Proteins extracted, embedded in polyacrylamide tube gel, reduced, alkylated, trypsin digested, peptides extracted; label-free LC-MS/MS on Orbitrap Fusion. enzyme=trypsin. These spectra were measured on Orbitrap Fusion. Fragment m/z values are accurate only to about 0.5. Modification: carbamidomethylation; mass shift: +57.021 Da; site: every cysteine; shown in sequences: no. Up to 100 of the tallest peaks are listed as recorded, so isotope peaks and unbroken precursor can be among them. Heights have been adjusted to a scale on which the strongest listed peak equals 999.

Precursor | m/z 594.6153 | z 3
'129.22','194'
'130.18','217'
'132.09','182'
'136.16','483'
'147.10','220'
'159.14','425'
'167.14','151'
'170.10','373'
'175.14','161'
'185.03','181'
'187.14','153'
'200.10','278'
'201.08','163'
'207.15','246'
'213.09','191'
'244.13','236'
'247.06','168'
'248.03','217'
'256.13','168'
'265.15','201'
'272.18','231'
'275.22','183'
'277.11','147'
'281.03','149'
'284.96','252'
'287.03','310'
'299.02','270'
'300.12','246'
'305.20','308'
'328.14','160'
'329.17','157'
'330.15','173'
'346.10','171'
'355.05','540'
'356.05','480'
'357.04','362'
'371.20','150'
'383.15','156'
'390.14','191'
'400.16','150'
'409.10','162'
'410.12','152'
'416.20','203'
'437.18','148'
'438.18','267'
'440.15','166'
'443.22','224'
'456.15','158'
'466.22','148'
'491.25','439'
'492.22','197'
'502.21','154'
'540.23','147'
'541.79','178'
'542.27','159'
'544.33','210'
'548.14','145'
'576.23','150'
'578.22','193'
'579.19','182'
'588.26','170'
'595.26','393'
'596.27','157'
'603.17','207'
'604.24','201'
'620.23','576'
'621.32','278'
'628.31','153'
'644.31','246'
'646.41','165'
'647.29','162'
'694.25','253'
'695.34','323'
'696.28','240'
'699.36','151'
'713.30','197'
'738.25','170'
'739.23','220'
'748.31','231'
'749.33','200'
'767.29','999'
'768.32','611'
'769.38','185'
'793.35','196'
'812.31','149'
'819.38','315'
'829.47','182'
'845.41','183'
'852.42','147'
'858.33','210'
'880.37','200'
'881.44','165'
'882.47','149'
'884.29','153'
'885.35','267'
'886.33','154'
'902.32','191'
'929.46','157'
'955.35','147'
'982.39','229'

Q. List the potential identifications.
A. WLGHTCFLFEGEGTK
How sure: 99%

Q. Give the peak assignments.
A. 147.10 -> y1, 159.14 -> Imm-W, 248.03 -> y2, 272.18 -> a2, 305.20 -> y3, 416.20 -> y4-H2O, 491.25 -> y5, 492.22 -> y5 isotope, 603.17 -> y6-NH3, 620.23 -> y6, 621.32 -> y6 isotope, 646.41 -> b10(2+), 713.30 -> y12(2+), 767.29 -> y7, 768.32 -> y7 isotope, 880.37 -> y8, 902.32 -> b7

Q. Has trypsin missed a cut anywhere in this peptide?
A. Zero missed sites.

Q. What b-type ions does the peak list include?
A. b7 and b10.

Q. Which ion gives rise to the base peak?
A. At m/z 767.29 the ion is y7, which denotes the last 7 residues (FEGEGTK), charge 1+.